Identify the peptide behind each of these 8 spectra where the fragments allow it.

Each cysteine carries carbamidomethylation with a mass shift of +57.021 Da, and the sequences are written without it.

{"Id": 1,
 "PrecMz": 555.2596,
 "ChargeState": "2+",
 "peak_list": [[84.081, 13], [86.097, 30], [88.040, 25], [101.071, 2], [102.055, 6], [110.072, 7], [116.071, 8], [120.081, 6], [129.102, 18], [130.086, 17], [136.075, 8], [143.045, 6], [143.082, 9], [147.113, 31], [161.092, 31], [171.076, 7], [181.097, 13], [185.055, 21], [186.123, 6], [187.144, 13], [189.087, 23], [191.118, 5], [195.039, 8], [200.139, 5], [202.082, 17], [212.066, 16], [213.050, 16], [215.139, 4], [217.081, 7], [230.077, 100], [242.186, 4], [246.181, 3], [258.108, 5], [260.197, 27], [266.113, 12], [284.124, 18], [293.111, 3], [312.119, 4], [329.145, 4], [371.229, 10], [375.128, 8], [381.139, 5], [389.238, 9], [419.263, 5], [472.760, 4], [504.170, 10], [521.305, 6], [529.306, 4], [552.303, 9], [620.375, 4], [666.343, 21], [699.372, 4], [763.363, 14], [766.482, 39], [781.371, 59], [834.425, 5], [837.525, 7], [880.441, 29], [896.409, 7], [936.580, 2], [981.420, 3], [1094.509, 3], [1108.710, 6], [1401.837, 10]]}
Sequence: DNVS(fo)NYELK [highly likely, 90%]
Assigned peaks: 147.113 y1 +K; 260.197 y2 +L; 389.238 y3 +E; 552.303 y4 +Y; 666.343 y5 +N; 781.371 y6 +S(fo); 880.441 y7 +V; 230.077 b2 +DN; 329.145 b3 +V; 129.102 y1-H2O; 130.086 y1-NH3; 242.186 y2-H2O; 371.229 y3-H2O; 763.363 y6-H2O; 212.066 b2-H2O; 213.050 b2-NH3; 312.119 b3-NH3; 88.040 a1; 202.082 a2; 293.111 internal YE; 84.081 imm. K-NH3; 86.097 imm. L/I; 102.055 imm. E; 136.075 imm. Y

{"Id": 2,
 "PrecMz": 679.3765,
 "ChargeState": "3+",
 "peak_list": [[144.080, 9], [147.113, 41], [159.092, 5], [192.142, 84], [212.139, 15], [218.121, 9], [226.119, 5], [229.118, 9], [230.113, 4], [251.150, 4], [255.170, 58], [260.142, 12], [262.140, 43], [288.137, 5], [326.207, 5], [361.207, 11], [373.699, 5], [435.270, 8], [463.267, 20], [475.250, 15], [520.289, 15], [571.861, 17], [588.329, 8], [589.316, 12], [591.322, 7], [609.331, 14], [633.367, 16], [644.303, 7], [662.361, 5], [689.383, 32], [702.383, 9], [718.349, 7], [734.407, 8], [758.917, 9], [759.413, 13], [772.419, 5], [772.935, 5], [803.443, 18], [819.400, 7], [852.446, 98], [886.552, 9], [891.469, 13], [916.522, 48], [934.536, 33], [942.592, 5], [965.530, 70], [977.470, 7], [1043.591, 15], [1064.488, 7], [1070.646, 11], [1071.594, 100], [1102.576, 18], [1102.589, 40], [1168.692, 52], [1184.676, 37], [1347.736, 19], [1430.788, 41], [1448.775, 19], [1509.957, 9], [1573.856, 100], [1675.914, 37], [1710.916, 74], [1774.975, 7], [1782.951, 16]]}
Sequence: (fo)-ILAHGITSLHLYTLNVDK [highly likely, 90%]
Assigned peaks: 147.113 y1 +K; 262.140 y2 +D; 361.207 y3 +V; 475.250 y4 +N; 588.329 y5 +L; 689.383 y6 +T; 852.446 y7 +Y; 965.530 y8 +L; 1102.589 y9 +H; 702.383 y12^2 +TSL; 758.917 y13^2 +I; 1573.856 y14 +G; 1710.916 y15 +H; 255.170 b2 +(fo)-IL; 326.207 b3 +A; 463.267 b4 +H; 520.289 b5 +G; 633.367 b6 +I; 934.536 b9 +TSL; 1071.594 b10 +H; 1184.676 b11 +L; 1347.736 b12 +Y; 1448.775 b13 +T; 1675.914 b15 +LN; 1774.975 b16 +V; 803.443 b8-H2O; 916.522 b9-H2O; 1430.788 b13-H2O; 435.270 a4; 251.150 internal LH; 759.413 y13^2 iso1

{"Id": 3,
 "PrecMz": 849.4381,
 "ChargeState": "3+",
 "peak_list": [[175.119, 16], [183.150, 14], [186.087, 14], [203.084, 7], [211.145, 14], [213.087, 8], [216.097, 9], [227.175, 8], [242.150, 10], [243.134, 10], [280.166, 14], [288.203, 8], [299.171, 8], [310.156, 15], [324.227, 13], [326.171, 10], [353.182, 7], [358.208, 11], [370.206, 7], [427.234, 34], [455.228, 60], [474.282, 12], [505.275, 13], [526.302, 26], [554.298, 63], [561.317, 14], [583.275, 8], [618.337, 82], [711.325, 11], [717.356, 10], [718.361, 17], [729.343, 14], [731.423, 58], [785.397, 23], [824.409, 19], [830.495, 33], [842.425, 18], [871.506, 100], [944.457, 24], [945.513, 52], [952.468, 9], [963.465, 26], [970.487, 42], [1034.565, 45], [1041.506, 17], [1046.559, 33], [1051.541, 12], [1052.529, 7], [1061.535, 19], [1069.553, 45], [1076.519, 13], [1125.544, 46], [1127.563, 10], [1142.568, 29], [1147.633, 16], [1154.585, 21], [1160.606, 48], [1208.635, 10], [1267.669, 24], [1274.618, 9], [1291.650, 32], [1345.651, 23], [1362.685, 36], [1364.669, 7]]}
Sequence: ETLEQQLQVIAMNTDVLGSWIR via the M+2 peak [almost certain, 99%]
Assigned peaks: 175.119 y1 +R; 288.203 y2 +I; 474.282 y3 +W; 561.317 y4 +S; 618.337 y5 +G; 731.423 y6 +L; 830.495 y7 +V; 945.513 y8 +D; 1046.559 y9 +T; 1160.606 y10 +N; 1291.650 y11 +M; 1362.685 y12 +A; 729.343 b6; 842.425 b7 +L; 970.487 b8 +Q; 1069.553 b9 +V; 1274.618 y11-NH3; 1345.651 y12-NH3; 213.087 b2-H2O; 326.171 b3-H2O; 583.275 b5-H2O; 711.325 b6-H2O; 824.409 b7-H2O; 952.468 b8-H2O; 1051.541 b9-H2O; 1052.529 b9-NH3; 203.084 internal AM; 216.097 internal NT; 242.150 internal QL; 243.134 internal LE

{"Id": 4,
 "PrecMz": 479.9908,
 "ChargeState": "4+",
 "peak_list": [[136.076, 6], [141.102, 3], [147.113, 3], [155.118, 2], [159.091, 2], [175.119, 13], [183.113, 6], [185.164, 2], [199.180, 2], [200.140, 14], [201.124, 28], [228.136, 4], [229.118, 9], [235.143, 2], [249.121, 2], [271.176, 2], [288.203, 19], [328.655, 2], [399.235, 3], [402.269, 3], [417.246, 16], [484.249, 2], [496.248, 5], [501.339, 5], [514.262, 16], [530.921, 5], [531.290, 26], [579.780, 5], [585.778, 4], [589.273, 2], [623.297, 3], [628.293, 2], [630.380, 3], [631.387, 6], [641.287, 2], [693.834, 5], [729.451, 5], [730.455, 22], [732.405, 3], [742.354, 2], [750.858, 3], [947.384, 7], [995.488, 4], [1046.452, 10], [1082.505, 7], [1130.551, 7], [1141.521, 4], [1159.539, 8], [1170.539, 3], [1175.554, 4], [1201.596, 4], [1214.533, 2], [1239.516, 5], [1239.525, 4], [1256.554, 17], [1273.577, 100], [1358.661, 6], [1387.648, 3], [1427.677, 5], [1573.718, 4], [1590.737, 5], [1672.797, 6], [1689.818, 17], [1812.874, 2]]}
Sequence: unidentified

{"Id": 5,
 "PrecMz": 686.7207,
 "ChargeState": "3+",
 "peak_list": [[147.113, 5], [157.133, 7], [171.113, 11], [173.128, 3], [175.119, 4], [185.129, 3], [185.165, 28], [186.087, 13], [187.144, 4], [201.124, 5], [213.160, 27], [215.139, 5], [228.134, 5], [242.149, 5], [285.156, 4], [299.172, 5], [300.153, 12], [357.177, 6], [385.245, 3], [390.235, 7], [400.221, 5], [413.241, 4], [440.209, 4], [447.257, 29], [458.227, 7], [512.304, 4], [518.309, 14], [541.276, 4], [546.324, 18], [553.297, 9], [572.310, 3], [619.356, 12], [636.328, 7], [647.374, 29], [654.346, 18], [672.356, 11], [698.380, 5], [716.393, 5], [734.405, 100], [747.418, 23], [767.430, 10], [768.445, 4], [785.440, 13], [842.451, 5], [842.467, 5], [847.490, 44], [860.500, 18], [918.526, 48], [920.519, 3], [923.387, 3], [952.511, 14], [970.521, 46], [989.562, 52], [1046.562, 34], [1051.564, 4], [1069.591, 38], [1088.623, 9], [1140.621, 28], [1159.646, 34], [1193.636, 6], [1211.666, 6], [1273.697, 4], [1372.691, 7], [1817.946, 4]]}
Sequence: LGGETLTIGQVAAISTVGGSVK [almost certain, 99%]
Assigned peaks: 147.113 y1 +K; 390.235 y4 +GSV; 447.257 y5 +G; 546.324 y6 +V; 647.374 y7 +T; 734.405 y8 +S; 847.490 y9 +I; 918.526 y10 +A; 989.562 y11 +A; 1088.623 y12 +V; 171.113 b2 +LG; 228.134 b3 +G; 357.177 b4 +E; 458.227 b5 +T; 672.356 b7 +LT; 785.440 b8 +I; 842.467 b9 +G; 970.521 b10 +Q; 1069.591 b11 +V; 1140.621 b12 +A; 1211.666 b13 +A; 716.393 y8-H2O; 440.209 b5-H2O; 553.297 b6-H2O; 654.346 b7-H2O; 767.430 b8-H2O; 952.511 b10-H2O; 157.133 internal AI-CO; 173.128 internal IS-CO; 185.129 internal AI; 186.087 internal GQ; 187.144 internal TL-CO; 201.124 internal IS; 215.139 internal TL; 242.149 internal VAA; 285.156 internal GQV; 299.172 internal IGQ; 385.245 internal LTIG; 400.221 internal TIGQ

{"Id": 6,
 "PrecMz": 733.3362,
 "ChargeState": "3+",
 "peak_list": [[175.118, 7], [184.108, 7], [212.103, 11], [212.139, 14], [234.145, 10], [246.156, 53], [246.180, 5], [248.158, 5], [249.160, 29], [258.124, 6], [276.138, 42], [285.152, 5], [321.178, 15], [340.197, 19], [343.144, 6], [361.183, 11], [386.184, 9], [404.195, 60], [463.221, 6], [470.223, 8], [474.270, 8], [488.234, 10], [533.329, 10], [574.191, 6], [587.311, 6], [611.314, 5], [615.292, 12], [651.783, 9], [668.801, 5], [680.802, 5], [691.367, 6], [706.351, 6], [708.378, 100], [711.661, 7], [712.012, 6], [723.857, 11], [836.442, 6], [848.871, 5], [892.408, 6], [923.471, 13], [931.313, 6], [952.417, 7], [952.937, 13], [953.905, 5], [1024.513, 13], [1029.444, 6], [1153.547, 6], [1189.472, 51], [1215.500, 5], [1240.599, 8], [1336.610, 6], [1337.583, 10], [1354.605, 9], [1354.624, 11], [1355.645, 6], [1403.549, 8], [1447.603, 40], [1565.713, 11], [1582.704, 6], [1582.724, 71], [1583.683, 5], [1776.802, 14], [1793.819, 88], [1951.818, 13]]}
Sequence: M(ox)KQPNPMNSETSQPHLDAR via the M+1 peak [highly likely, 90%]; else M(ox)KQPN(deam)PMNSETSQPHLDAR [less likely, 5%]
The extra dalton could be deamidation or an isotope peak.
Assigned peaks for the first candidate: 175.118 y1 +R; 246.156 y2 +A; 361.183 y3 +D; 474.270 y4 +L; 708.378 y6 +PH; 836.442 y7 +Q; 923.471 y8 +S; 1024.513 y9 +T; 1153.547 y10 +E; 1240.599 y11 +S; 1354.624 y12 +N; 1582.724 y14 +PM; 1793.819 y16 +PN; 276.138 b2 +M(ox)K; 404.195 b3 +Q; 615.292 b5 +PN; 1336.610 y12-H2O; 1565.713 y14-NH3; 1776.802 y16-NH3; 952.937 y17-NH3^2; 212.139 b2-CH4SO; 258.124 b2-H2O; 340.197 b3-CH4SO; 386.184 b3-H2O; 184.108 internal PN-CO; 212.103 internal PN; 343.144 internal NPM

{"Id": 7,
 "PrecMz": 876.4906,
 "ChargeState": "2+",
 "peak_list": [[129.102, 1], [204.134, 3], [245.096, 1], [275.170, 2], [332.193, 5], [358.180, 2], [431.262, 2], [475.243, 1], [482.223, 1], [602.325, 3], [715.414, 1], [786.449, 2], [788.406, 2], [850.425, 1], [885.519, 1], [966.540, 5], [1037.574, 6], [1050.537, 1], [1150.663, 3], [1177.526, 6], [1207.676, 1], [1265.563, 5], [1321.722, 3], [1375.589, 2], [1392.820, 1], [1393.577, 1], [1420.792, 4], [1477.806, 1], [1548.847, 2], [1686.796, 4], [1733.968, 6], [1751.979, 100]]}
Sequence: (fo)-RPATSLNVVALGNVGAGK [about even, 40%]; else RPATS(fo)LNVVALGNVGAGK [less likely, 25%]; else RPAT(fo)SLNVVALGNVGAGK [less likely, 15%]
Localization is not certain.
Assigned peaks for the first candidate: 204.134 y2 +GK; 275.170 y3 +A; 332.193 y4 +G; 431.262 y5 +V; 602.325 y7 +GN; 715.414 y8 +L; 786.449 y9 +A; 885.519 y10 +V; 966.540 b9; 1037.574 b10 +A; 1150.663 b11 +L; 1207.676 b12 +G; 1321.722 b13 +N; 1420.792 b14 +V; 1477.806 b15 +G; 1548.847 b16 +A; 129.102 y1-H2O; 1751.979 precursor

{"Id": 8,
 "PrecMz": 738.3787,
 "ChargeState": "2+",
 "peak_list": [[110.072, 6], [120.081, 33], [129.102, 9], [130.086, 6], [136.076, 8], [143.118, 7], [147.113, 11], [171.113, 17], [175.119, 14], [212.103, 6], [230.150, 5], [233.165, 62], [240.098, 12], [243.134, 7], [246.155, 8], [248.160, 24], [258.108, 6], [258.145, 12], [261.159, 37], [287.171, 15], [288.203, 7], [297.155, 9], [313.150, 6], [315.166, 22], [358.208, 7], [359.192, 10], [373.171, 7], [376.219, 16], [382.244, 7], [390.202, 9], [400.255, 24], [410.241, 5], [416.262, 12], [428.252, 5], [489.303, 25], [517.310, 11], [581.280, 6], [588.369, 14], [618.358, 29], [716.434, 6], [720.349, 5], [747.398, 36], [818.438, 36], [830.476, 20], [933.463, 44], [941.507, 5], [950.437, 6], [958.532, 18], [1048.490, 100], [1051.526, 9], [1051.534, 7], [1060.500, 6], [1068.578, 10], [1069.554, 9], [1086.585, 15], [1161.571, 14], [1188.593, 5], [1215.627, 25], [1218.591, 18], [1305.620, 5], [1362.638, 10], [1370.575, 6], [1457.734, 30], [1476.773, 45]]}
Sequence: LGSGLDDAETTGLAR [highly likely, 90%]
Assigned peaks: 175.119 y1 +R; 246.155 y2 +A; 416.262 y4 +GL; 517.310 y5 +T; 618.358 y6 +T; 747.398 y7 +E; 818.438 y8 +A; 933.463 y9 +D; 1048.490 y10 +D; 1161.571 y11 +L; 1218.591 y12 +G; 1305.620 y13 +S; 1362.638 y14 +G; 171.113 b2 +LG; 258.145 b3 +S; 315.166 b4 +G; 428.252 b5 +L; 297.155 b4-H2O; 410.241 b5-H2O; 143.118 a2; 230.150 a3; 287.171 a4; 400.255 a5; 373.171 internal SGLD

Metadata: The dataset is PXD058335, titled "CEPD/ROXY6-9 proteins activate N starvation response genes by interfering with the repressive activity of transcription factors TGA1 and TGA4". organism=Arabidopsis thaliana. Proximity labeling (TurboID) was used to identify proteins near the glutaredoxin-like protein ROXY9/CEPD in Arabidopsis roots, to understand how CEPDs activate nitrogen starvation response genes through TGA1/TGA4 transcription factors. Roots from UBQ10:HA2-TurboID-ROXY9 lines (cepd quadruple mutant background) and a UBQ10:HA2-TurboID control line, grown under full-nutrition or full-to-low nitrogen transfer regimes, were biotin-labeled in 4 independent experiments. Roots labeled with 150 µM biotin for 1 h; streptavidin bead enrichment of biotinylated proteins, SDS-PAGE in-gel trypsin digest, C18 StageTip cleanup; nanoLC-MS/MS on Q Exactive HF, DDA top10 HCD. The peptides come from proteins digested with trypsin. Spectra were acquired on Q Exactive HF. Multiply charged fragments may be listed at their singly charged m/z, since the data were charge-deconvoluted.